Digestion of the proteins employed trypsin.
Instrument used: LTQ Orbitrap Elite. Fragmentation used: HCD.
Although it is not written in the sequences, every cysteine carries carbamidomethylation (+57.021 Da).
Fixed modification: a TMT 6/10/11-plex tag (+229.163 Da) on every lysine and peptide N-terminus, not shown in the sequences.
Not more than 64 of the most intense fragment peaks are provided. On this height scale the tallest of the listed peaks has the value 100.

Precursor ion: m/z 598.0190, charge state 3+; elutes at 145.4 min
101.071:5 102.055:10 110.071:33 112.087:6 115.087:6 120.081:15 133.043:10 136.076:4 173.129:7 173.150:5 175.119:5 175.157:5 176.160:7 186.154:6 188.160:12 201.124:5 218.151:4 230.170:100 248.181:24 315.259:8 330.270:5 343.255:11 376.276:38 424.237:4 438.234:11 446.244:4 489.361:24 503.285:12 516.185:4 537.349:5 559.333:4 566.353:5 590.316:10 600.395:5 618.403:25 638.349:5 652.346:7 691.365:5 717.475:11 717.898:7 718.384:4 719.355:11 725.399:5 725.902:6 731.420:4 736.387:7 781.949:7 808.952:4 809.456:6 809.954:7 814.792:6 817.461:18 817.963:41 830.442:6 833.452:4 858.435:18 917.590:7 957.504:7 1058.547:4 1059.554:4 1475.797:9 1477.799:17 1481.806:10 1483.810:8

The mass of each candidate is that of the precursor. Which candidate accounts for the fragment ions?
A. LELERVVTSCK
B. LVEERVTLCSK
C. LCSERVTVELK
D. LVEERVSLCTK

C, namely LCSERVTVELK. How many b and y ions match? 3 for A, 3 for B, 13 for C and 3 for D.

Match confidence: confident
Annotated peaks:
102.055 → imm E
112.087 → imm R-17
133.043 → imm C(cam)
230.170 → intact tag
315.259 → a1
343.255 → b1
376.276 → y1
438.234 → b5^2+
489.361 → y2
503.285 → b2
537.349 → y7^2+
590.316 → b3
600.395 → y3-18
618.403 → y3
652.346 → b9^2+
691.365 → a4
717.475 → y4
719.355 → b4
725.399 → y10^2+
725.902 → y10^2+ isotope
858.435 → b5-17
917.590 → y6
957.504 → b6-17
1058.547 → b7-17
1059.554 → b7-17 isotope